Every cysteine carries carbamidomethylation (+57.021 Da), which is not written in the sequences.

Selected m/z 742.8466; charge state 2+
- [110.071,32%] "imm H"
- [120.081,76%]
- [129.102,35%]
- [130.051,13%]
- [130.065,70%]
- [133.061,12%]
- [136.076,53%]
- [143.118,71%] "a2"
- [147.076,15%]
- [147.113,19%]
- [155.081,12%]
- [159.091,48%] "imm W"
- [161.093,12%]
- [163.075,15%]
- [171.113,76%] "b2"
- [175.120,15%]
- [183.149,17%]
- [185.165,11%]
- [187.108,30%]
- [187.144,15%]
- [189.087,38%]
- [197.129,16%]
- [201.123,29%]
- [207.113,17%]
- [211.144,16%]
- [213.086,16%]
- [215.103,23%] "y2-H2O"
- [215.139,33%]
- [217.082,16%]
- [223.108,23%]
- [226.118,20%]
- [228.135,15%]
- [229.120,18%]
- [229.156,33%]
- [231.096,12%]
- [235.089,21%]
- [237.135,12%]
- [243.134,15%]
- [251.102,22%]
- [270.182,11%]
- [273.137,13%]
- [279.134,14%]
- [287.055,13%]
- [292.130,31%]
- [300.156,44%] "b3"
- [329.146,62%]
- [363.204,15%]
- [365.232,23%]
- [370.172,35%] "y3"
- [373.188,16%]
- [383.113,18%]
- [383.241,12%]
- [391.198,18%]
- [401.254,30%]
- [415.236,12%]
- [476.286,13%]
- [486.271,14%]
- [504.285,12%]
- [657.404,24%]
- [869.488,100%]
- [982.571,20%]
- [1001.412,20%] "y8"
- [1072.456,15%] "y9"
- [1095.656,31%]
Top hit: AVELAGCDWIHVD
Chance of being right: 70%
Observed mass: 1483.679 Da

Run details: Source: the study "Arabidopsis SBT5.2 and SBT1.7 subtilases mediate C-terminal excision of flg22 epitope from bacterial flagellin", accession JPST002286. Sample conditions: organism: Arabidopsis thaliana; strain: Columbia; material: leaf apoplastic fluid; genotype: wild type; extract: Lys-C/trypsin digest. The proteins underwent trypsin digestion. Instrument and fragmentation method: Q Exactive, HCD.